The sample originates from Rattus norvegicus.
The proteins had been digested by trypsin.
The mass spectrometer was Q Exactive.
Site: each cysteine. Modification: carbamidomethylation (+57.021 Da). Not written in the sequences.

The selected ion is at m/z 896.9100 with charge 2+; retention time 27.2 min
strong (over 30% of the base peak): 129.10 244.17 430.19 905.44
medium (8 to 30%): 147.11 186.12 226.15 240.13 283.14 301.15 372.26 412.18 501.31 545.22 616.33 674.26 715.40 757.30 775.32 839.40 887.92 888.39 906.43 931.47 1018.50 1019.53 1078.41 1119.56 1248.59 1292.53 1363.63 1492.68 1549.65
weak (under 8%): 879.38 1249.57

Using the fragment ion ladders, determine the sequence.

The precursor's neutral mass is 1791.805 Da, given m/z 896.9100 and charge 2+.

y series, read from the C-terminus, beginning at water plus a proton (19.018):
y1 147.11: +128.09 = K
y2 244.17: +97.06 = P
y3 372.26: +128.09 = K
y4 501.31: +129.05 = E
y5 616.33: +115.02 = D
y6 715.40: +99.07 = V
y8 931.47: +216.07 = a gap, perhaps D + T, or E + S
y9 1018.50: +87.03 = S
y10 1119.56: +101.06 = T
y11 1248.59: +129.03 = E
y12 1363.63: +115.04 = D
y13 1492.68: +129.05 = E
Last y ion to whole peptide (MH+): 300.13 = a gap, perhaps H + Y, or N + W

b ladder from the N-terminus, baseline proton = 1.007:
b? 301.15: +300.14 = a gap of unknown composition
b? 430.19: +129.04 = E
b? 545.22: +115.03 = D
b? 674.26: +129.04 = E
b? 775.32: +101.06 = T
b? 1078.41: +303.09 = a gap of unknown composition
b? 1549.65: +471.24 = a gap of unknown composition
Delta (MH+ - H2O - last b): 225.15 = a gap, perhaps K + P

Sequence with mass gaps: <gap 300.14>EDETS<gap 216.07>VDEKPK.

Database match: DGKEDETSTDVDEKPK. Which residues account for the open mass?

DGK weighs 300.143, for the gap of 300.14.
TD weighs 216.075, for the gap of 216.07.
Calculated mass 1791.801 Da; observed 1791.805 Da.

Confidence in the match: secure, 99%
Labelled peaks: 129.10: y1-H2O, 244.17: y2, 430.19: b4, 501.31: y4, 931.47: y8, 545.22: b5, 1363.63: y12, 283.14: b3-H2O, 1549.65: b14, 226.15: y2-H2O, 372.26: y3, 1119.56: y10, 1018.50: y9, 412.18: b4-H2O, 1292.53: b12, 1492.68: y13, 1248.59: y11, 674.26: b6, 715.40: y6, 186.12: int(GK), 147.11: y1, 301.15: b3, 616.33: y5, 775.32: b7, 887.92: precursor-H2O++, 839.40: y15++, 888.39: precursor-NH3++, 1078.41: b10, 757.30: b7-H2O